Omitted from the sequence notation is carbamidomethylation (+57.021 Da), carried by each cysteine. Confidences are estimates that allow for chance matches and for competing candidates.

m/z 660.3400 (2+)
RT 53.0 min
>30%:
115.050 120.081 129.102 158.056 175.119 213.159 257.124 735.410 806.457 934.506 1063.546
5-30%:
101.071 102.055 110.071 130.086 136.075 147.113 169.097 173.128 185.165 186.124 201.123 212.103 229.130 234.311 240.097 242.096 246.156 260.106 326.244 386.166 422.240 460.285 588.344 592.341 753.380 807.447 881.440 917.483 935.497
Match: [Carbamyl]-NVEQAFQTIAR, probability 0.99
Modified residues: carbamylation on the N-terminus | Formula: C56H90N18O19 | Theoretical neutral mass: 1318.6630 Da | Share of listed intensity explained: 54% | Cleavages seen: 9 of 10 | Neutral mass: 1318.665 Da
Peaks accounted for: 175.12 y1+, 246.16 y2+, 460.29 y4+, 588.34 y5+, 735.41 y6+, 806.46 y7+, 934.51 y8+, 1063.55 y9+, 158.06 b1+, 257.12 b2+, 386.17 b3+, 917.48 y8-NH3+, 240.10 b2-NH3+, 229.13 a2+, 101.07 Q immonium, 102.06 E immonium, 120.08 F immonium

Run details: The sample derives from Homo sapiens. The sample: material: lung tissue; clinical group: lung squamous cell carcinoma tumor; method: label-free LC-MS/MS, Q Exactive, basic reversed-phase fractionation; fraction: bRPLC fraction 06. MS2 fragmentation method: HCD.